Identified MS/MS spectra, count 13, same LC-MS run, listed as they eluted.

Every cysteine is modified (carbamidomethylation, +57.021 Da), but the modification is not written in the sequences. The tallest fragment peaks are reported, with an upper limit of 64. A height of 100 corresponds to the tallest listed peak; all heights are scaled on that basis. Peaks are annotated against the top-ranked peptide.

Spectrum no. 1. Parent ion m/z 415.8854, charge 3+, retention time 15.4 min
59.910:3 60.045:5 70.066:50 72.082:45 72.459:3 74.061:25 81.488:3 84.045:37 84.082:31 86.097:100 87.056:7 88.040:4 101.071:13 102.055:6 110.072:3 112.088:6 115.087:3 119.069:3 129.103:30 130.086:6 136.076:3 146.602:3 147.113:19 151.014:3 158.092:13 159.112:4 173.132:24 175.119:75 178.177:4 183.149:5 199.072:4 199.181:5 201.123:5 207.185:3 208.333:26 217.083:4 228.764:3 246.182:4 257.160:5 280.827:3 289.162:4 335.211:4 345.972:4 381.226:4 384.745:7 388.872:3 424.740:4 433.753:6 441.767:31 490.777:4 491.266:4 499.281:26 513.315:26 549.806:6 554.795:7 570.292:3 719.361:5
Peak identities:
* 70.066 = imm(P)
* 72.082 = imm(V)
* 74.061 = imm(T)
* 84.045 = imm(Q-NH3)
* 86.097 = imm(L/I)
* 87.056 = imm(N)
* 88.040 = imm(D)
* 101.071 = imm(Q)
* 112.088 = imm(R-NH3)
* 158.092 = y1-NH3
* 175.119 = y1
* 199.072 = internal TD-H2O
* 217.083 = internal TD
* 257.160 = y4 2+
* 335.211 = y5 2+
* 384.745 = y6 2+
* 441.767 = y7 2+
* 499.281 = y8 2+
* 513.315 = y4
* 549.806 = y9 2+
Plausible peptides:
1. M[Oxidation]TDNVRPLQR [99%]
Chemical formula: C50H88N18O17S
Error: +3.9 ppm
Share of listed intensity explained: 65%
Protein match: Carbonic anhydrase (CA4, A0ABI7XS31)
Protein positions: 267-276
Species: Felis catus
Order taken from the database: P7-Q9

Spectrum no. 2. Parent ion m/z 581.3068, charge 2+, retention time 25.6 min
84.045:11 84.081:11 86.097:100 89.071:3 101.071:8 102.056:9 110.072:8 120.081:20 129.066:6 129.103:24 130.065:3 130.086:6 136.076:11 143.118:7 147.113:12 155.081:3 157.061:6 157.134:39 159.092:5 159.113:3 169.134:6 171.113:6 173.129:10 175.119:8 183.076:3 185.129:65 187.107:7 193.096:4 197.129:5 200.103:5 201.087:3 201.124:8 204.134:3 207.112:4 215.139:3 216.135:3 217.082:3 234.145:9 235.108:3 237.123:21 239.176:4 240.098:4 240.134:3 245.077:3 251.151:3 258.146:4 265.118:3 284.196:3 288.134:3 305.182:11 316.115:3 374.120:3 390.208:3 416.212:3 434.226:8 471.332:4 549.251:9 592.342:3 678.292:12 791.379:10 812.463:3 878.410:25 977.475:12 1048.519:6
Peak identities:
* 84.045 = imm(E-H2O)
* 84.081 = imm(K-NH3)
* 86.097 = imm(L/I)
* 102.056 = imm(E)
* 129.103 = y1-H2O
* 130.086 = y1-NH3
* 143.118 = internal AV-CO
* 147.113 = y1
* 157.134 = a2
* 159.113 = internal VS-CO
* 171.113 = internal AV
* 173.129 = internal SI-CO
* 183.076 = internal EA-H2O
* 185.129 = b2
* 187.107 = internal VS
* 201.087 = internal EA
* 201.124 = internal SI
* 216.135 = y2-H2O
* 217.082 = internal ED-CO
* 234.145 = y2
* 240.134 = internal AVS-H2O
* 245.077 = internal ED
* 258.146 = internal AVS
* 284.196 = b3
* 305.182 = y3
* 316.115 = internal DEA
* 374.120 = internal EDE
* 416.212 = y4-H2O
* 434.226 = y4
* 549.251 = y5
* 678.292 = y6
* 791.379 = y7
* 878.410 = y8
* 977.475 = y9
* 1048.519 = y10
Plausible peptides:
1. IAVSIEDEASK [99%]
Chemical formula: C49H84N12O20
Error: +5.6 ppm
Share of listed intensity explained: 73%
Protein match: Family with sequence similarity 120A (FAM120A, A0ABI7WZ86)
Protein positions: 580-590
Species: Felis catus
Order taken from the database: none

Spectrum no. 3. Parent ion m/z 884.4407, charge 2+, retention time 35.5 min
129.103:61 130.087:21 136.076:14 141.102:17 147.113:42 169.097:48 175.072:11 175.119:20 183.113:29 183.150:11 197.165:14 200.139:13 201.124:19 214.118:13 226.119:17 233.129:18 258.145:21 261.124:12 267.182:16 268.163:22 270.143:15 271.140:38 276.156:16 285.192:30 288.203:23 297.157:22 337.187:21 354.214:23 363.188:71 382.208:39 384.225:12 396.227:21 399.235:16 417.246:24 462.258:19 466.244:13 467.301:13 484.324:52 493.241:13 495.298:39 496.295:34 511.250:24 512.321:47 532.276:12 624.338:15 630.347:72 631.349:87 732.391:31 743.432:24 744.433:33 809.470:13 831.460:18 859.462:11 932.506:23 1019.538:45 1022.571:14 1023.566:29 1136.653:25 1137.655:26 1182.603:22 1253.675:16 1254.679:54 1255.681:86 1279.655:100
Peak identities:
* 136.076 = imm(Y)
* 175.119 = y1
* 183.113 = b2-H2O
* 201.124 = b2
* 270.143 = b3-H2O
* 288.203 = y2
* 399.235 = y3-H2O
* 417.246 = y3
* 532.276 = y4
* 732.391 = y6
* 831.460 = y7
* 932.506 = y8
* 1019.538 = y9
* 1182.603 = y10
* 1279.655 = y11
Plausible peptides:
1. ISSSNPYSTVTVDELR [99%]
Chemical formula: C75H122N20O29
Error: -1.0 ppm
Share of listed intensity explained: 23%
Protein match: Actinin alpha 2 (ACTN2, A0ABI7XGL5)
Protein positions: 593-608
Species: Felis catus
Order taken from the database: I1-S2, S3-N5, T11-V12

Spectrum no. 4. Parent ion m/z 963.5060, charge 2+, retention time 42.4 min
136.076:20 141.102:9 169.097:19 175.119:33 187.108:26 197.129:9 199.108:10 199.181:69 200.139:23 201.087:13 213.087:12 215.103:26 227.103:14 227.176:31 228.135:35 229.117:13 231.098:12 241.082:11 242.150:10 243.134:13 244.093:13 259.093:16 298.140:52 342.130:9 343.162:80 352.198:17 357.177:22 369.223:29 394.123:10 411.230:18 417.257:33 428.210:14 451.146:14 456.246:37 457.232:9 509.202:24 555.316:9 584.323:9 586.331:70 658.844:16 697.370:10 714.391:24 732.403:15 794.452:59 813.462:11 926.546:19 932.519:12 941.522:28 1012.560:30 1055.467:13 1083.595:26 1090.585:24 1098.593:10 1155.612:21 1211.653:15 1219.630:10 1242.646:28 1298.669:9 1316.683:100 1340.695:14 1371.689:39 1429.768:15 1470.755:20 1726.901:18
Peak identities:
* 175.119 = y1
* 199.181 = a2
* 227.176 = b2
* 228.135 = internal LGG
* 352.198 = y3-NH3
* 369.223 = y3
* 794.452 = y8
* 941.522 = y9
* 1012.560 = y10
* 1083.595 = y11
* 1211.653 = y12
* 1340.695 = y13
Plausible peptides:
1. LLETEEQAAFPLGGTPPR [99%]
Chemical formula: C86H136N22O28
Error: +4.2 ppm
Share of listed intensity explained: 26%
Protein match: Amine oxidase (AOC3, A0ABI7X855)
Protein positions: 568-585
Species: Felis catus
Order taken from the database: E3-E5, P11-T15
Probably mixed in: LIDDYGVEEEPAELPEGTSLTVDNKR, 3+, precursor 963.81. Ions: y3 417.257, b4 457.232, y6 732.403, y8 932.519, y10 1090.585, y11 1219.630, y12 1316.683, y13 1429.768, y16 1726.901

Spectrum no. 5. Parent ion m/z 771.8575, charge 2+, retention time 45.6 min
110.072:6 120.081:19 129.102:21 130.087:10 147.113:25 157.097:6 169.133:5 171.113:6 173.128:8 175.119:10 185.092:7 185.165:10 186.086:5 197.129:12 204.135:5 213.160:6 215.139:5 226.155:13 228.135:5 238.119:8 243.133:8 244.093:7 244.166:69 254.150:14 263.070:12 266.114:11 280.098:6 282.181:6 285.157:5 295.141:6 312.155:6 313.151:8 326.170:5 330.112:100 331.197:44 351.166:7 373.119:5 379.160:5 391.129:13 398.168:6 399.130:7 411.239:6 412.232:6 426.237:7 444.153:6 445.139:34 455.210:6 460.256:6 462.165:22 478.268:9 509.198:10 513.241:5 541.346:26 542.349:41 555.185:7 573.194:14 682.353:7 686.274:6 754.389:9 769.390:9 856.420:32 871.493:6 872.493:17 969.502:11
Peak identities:
* 120.081 = imm(F)
* 129.102 = y1-H2O
* 130.087 = y1-NH3
* 147.113 = y1
* 226.155 = y2-H2O
* 244.166 = y2
* 331.197 = y3
* 379.160 = internal SSGF
* 460.256 = y4-H2O
* 478.268 = y4
* 682.353 = y6
* 769.390 = y7
* 856.420 = y8
* 969.502 = y9
Plausible peptides:
1. QAMDQISSGFFSPK [99%]
Chemical formula: C68H103N17O22S
Error: -11.6 ppm
Share of listed intensity explained: 33%
Protein match: Alpha-1,4 glucan phosphorylase (PYGL, A0ABI7VWS2)
Protein positions: 771-784
Species: Felis catus
Order taken from the database: Q1-Q5, G9-F10

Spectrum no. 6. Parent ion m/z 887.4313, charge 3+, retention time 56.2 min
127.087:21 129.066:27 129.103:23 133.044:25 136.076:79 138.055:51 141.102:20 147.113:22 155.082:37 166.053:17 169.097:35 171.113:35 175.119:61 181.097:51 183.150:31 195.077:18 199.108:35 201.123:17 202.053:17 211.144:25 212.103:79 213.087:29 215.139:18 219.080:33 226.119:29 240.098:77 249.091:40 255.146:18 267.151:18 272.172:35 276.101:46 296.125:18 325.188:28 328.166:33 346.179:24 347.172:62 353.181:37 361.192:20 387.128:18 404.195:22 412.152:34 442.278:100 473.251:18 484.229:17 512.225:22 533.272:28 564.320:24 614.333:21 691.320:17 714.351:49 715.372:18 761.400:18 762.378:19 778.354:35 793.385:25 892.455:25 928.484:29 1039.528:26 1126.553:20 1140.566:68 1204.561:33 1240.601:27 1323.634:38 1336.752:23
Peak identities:
* 175.119 = y1
* 212.103 = a2
* 240.098 = b2
* 255.146 = y2-NH3
* 272.172 = y2
* 325.188 = a3
* 328.166 = internal PTF-H2O
* 346.179 = internal PTF
* 353.181 = b3
* 473.251 = y4
* 533.272 = b5-H2O
* 691.320 = y6
* 714.351 = y7-CH4SO
* 778.354 = y7
* 928.484 = y9-CH4SO
* 1140.566 = y11-CH4SO
* 1204.561 = y11
Plausible peptides:
1. [Gln->pyro-Glu]-QQLPTFLQQM[Oxidation]QNPDTLSAM[Oxidation]SNPR [90%]
Chemical formula: C112H178N32O39S2
Error: +13.2 ppm
Share of listed intensity explained: 32%
Protein match: Ubiquitin-like domain-containing protein (UBQLN1, A0ABI7WJ91)
Protein positions: 436-458
Species: Felis catus
Order taken from the database: Q1-Q2, P4-N12, P13-L16, A18-M19, S20-N21

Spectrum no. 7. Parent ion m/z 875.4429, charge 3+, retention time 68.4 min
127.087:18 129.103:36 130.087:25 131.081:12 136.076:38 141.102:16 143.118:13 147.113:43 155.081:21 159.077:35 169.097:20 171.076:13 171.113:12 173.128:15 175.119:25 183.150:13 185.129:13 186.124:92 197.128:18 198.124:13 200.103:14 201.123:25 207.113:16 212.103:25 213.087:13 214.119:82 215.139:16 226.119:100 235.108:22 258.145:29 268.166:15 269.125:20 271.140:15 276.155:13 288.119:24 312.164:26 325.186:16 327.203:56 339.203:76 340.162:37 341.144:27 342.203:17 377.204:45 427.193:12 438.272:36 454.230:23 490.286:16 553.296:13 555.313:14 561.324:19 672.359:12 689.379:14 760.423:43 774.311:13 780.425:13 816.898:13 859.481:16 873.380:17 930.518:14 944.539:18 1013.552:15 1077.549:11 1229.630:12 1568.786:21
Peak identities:
* 129.103 = y1-H2O
* 130.087 = y1-NH3
* 147.113 = y1
* 186.124 = a2
* 212.103 = internal PGG
* 214.119 = b2
* 258.145 = y2-H2O
* 269.125 = internal PGGG
* 271.140 = internal AQA
* 276.155 = y2
* 288.119 = internal ASE
* 327.203 = b3
* 339.203 = internal PQL
* 340.162 = internal PGGGA
* 341.144 = internal DPQ
* 342.203 = internal LLD
* 377.204 = y3
* 427.193 = internal PGGGAS
* 438.272 = internal PQLV
* 454.230 = internal LDPQ
* 490.286 = y4
* 555.313 = b5
* 561.324 = y5
* 672.359 = y6-NH3
* 689.379 = y6
* 760.423 = y7
* 780.425 = b7
* 816.898 = y17 2+
* 859.481 = y8
* 930.518 = y9
* 1077.549 = y10
* 1229.630 = y12-CH4SO
* 1568.786 = y17-CH4SO
Plausible peptides:
1. NVLLDPQLVPGGGASEM[Oxidation]AVAQALTEK [90%]
Chemical formula: C113H190N30O39S
Error: -17.5 ppm
Share of listed intensity explained: 60%
Protein match: T-complex protein 1 subunit gamma (CCT3, A0ABI7XF76)
Protein positions: 400-425
Species: Felis catus
Order taken from the database: N1-V2, L4-D5, P6-Q7, L8-V9, P10-E16

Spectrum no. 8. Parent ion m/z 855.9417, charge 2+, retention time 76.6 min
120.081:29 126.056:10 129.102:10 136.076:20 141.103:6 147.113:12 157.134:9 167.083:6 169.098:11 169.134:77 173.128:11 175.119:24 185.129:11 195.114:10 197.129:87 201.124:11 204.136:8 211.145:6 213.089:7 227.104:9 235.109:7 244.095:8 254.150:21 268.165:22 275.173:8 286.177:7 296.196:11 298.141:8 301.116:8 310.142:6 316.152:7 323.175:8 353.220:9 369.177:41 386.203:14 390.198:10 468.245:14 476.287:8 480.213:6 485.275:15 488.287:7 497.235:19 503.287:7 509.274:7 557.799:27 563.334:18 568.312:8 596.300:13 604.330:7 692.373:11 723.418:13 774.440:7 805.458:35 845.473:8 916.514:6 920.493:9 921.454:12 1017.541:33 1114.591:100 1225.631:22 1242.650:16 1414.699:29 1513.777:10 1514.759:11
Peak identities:
* 120.081 = imm(F)
* 129.102 = y1-H2O
* 147.113 = y1
* 173.128 = a2
* 201.124 = b2
* 204.136 = y2
* 275.173 = y3
* 298.141 = b3-H2O
* 316.152 = b3
* 390.198 = y4
* 485.275 = y5-H2O
* 503.287 = y5
* 596.300 = y12 2+
* 604.330 = y6
* 774.440 = y8
* 845.473 = y9
* 916.514 = y10
Plausible peptides:
1. ISDFGQM[Oxidation]AAGLTIDAGK [90%]
Chemical formula: C73H119N19O26S
Error: +23.0 ppm
Share of listed intensity explained: 17%
Protein match: Microtubule-associated protein (MAP2, A0ABI7YUH5)
Protein positions: 1224-1240
Species: Felis catus
Order taken from the database: I1-S2, F4-G5, Q6-M7, G10-L11
Probably mixed in: VPVGDQPPDIEFQIR, 2+, precursor 855.45. Ions: y1 175.119, b2 197.129, b3 296.196, b4 353.220, b5 468.245, y4 563.334, y5 692.373, y6 805.458, y7 920.493, y8 1017.541, y9 1114.591, y10 1242.650, y12 1414.699, y13 1513.777

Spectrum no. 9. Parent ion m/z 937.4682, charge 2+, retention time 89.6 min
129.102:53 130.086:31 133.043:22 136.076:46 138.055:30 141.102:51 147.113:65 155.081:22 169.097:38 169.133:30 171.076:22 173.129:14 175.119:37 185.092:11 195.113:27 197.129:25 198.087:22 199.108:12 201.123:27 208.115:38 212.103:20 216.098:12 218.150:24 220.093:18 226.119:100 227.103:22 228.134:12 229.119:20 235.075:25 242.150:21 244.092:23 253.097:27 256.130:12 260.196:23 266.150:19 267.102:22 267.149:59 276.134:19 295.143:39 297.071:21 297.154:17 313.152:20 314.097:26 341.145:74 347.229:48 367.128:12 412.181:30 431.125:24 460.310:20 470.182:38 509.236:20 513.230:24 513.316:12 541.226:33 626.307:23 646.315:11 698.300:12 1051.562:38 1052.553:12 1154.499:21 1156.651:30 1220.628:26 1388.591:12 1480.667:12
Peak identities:
* 129.102 = y1-H2O
* 130.086 = y1-NH3
* 141.102 = a2
* 147.113 = y1
* 169.097 = b2
* 260.196 = y2
* 297.154 = b3
* 341.145 = internal PQD
* 347.229 = y3
* 412.181 = b4
* 460.310 = y4
* 513.230 = a5
* 541.226 = b5
* 698.300 = internal PQDEID
* 1156.651 = y11-CH4SO
Plausible peptides:
1. APQDEIDSAVQM[Oxidation]LLSLK [99%]
Chemical formula: C80H136N20O29S
Error: -15.2 ppm
Share of listed intensity explained: 31%
Protein match: Tryptophan--tRNA ligase, cytoplasmic (WARS1, A0ABI7XNA1)
Protein positions: 36-52
Species: Felis catus
Order taken from the database: A1-P2, I6-L13

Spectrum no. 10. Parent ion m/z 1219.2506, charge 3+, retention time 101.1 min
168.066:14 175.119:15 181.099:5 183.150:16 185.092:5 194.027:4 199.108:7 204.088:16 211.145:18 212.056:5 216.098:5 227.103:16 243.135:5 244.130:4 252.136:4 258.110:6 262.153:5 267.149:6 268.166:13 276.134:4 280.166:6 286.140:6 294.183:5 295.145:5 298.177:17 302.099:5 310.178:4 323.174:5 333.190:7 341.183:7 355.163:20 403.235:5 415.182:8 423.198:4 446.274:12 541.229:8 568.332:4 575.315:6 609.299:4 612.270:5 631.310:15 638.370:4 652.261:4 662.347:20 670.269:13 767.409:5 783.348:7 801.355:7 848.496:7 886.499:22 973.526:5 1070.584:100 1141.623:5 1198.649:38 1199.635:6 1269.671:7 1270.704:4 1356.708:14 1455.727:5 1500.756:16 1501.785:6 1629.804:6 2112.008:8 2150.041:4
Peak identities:
* 175.119 = y1
* 181.099 = internal PT-H2O
* 183.150 = internal LP-CO
* 185.092 = internal PS
* 199.108 = internal PT
* 211.145 = internal LP
* 216.098 = internal SAG
* 227.103 = internal EP
* 243.135 = internal EL
* 258.110 = internal EQ
* 262.153 = y2
* 268.166 = internal PLG
* 286.140 = internal LGD
* 302.099 = internal GDE
* 333.190 = y3
* 355.163 = internal PEQ
* 415.182 = internal LGDE
* 446.274 = y4
* 541.229 = b6-H2O
* 575.315 = y5
* 631.310 = internal PLGYAE
* 670.269 = b7-H2O
* 783.348 = b8-H2O
* 801.355 = b8
* 886.499 = y8
* 973.526 = y9
* 1070.584 = y10
* 1141.623 = y11
* 1198.649 = y12
* 1269.671 = y13
* 1356.708 = y14
* 1500.756 = y16
* 1629.804 = y17
* 2112.008 = y21
Plausible peptides:
1. EGSLGDELLPLGYAEPEQQEGSSAGAPSPTLELASR [90%]
Chemical formula: C156H247N41O60
Error: -6.5 ppm
Share of listed intensity explained: 70%
Protein match: BTB domain-containing protein (KCTD12, A0ABI7WJX0)
Protein positions: 151-186
Species: Felis catus
Order taken from the database: E1-L8, L9-E15, P16-Q19, G21-S22, P29-L31

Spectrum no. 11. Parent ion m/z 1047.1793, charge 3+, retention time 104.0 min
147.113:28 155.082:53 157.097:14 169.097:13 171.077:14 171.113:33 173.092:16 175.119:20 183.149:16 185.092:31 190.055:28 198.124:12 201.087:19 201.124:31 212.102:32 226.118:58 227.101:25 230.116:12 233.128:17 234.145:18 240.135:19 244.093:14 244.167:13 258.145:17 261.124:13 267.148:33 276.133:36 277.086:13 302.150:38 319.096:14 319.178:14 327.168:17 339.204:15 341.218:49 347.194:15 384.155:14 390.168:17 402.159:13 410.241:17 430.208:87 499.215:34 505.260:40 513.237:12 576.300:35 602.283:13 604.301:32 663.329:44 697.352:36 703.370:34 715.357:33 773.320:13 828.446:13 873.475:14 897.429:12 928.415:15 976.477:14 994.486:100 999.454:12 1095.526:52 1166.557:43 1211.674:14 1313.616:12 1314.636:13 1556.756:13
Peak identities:
* 147.113 = y1
* 171.113 = b2
* 212.102 = internal AGT-H2O
* 230.116 = internal AGT
* 244.093 = internal GDA
* 258.145 = y2-H2O
* 302.150 = internal PGF
* 327.168 = internal QPT
* 347.194 = y3
* 402.159 = internal TQGD
* 430.208 = internal PGFQ
* 499.215 = internal PTQGD
* 505.260 = y5
* 576.300 = y6
* 602.283 = b7
* 663.329 = y7
* 697.352 = b8-H2O
* 715.357 = b8
* 828.446 = b9
* 897.429 = y9
* 976.477 = y10-H2O
* 994.486 = y10
* 1095.526 = y11
* 1166.557 = y12
* 1313.616 = y13
Plausible peptides:
1. LGGSAESLIPGFQPTQGDAFATPSFSAGTAEK [90%]
Chemical formula: C139H211N35O48
Error: +0.5 ppm
Share of listed intensity explained: 49%
Protein match: AP2-associated protein kinase 1 (AAK1, A0ABI7ZE85)
Protein positions: 738-769
Species: Felis catus
Order taken from the database: L1-G2, G3-S7, P10-A19, S24-F25, G28-T29, A30-E31

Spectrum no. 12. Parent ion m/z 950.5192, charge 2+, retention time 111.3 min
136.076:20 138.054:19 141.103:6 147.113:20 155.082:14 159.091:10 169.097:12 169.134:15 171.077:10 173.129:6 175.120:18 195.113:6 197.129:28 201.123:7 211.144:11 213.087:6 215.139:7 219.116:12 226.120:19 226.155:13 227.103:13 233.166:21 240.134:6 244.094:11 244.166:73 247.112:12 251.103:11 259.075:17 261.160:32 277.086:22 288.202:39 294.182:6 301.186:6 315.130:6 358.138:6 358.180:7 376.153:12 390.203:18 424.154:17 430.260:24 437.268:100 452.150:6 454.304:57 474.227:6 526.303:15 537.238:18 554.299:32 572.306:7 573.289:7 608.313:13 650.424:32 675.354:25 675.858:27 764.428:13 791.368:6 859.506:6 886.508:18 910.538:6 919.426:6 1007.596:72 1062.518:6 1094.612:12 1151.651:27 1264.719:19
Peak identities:
* 136.076 = imm(Y)
* 147.113 = y1
* 169.134 = internal PV-CO
* 195.113 = internal PP
* 197.129 = internal PV
* 211.144 = internal PL
* 219.116 = internal M[Oxidation]V-CO
* 226.155 = y2-H2O
* 233.166 = a2
* 244.166 = y2
* 247.112 = internal M[Oxidation]V
* 259.075 = internal EM[Oxidation]-H2O
* 261.160 = b2
* 277.086 = internal EM[Oxidation]
* 294.182 = internal PVP
* 376.153 = internal EM[Oxidation]V
* 390.203 = b3
* 424.154 = internal FEM[Oxidation]
* 454.304 = y4
* 537.238 = b4
* 554.299 = internal PPYPV
* 572.306 = b5-CH4SO
* 650.424 = y6
* 910.538 = y8
* 1007.596 = y9
* 1094.612 = y10
* 1151.651 = y11
* 1264.719 = y12
Plausible peptides:
1. LFEM[Oxidation]VLGSPPYPVPLPK [99%]
Chemical formula: C92H142N18O23S
Error: +1.2 ppm
Share of listed intensity explained: 55%
Protein match: MICOS complex subunit MIC60 (IMMT, A0ABI7VZU1)
Protein positions: 85-101
Species: Felis catus
Order taken from the database: L1-F2, P10-Y11, P12-V13, P14-L15

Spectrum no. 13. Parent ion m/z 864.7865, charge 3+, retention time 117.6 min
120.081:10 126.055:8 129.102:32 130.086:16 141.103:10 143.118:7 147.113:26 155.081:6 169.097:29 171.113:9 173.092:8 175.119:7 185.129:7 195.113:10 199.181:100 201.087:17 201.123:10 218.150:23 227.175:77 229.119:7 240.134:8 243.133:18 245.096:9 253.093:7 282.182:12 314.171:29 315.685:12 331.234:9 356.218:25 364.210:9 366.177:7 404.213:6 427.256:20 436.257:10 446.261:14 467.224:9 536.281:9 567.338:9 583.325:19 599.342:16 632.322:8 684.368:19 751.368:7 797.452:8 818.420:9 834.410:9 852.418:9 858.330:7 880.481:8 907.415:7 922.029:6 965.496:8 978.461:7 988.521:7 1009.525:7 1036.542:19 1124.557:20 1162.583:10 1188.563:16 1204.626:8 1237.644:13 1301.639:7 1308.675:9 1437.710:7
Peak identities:
* 129.102 = y1-H2O
* 130.086 = y1-NH3
* 143.118 = a2
* 147.113 = y1
* 171.113 = b2
* 404.213 = y3
* 536.281 = b5
* 632.322 = y5
* 751.368 = b7
* 818.420 = y7
* 834.410 = b8-H2O
* 852.418 = b8
* 965.496 = b9
* 988.521 = y9
* 1036.542 = b10
* 1162.583 = y11
* 1204.626 = b12
Plausible peptides:
1. AVDHINTTIAPALISSGLSVVEQEK [90%]
Chemical formula: C113H190N30O39
Error: -16.6 ppm
Share of listed intensity explained: 22%
Protein match: phosphopyruvate hydratase (ENO2, A0ABI7YLD6)
Protein positions: 98-122
Species: Felis catus
Order taken from the database: A1-V2, D3-I5, N6-T7, P11-A12, G17-L18, S19-V20, V21-E22, Q23-E24
Probably mixed in: LLEALDEM[Oxidation]LTHDIAK, 2+, precursor 864.45. Ions: y2 218.150, b2 227.175, y3 331.234, b3 356.218, b4 427.256, y4 446.261, y6 684.368, y7 797.452, y11 1301.639

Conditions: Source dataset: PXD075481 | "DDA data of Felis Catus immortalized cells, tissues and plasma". Source species: Felis catus. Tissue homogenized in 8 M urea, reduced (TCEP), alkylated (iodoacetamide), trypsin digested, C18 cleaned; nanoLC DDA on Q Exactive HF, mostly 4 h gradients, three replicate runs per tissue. Sample details: material: brain tissue; health: healthy. The proteins underwent trypsin digestion. Precursors were fragmented using HCD; instrument: Q Exactive HF.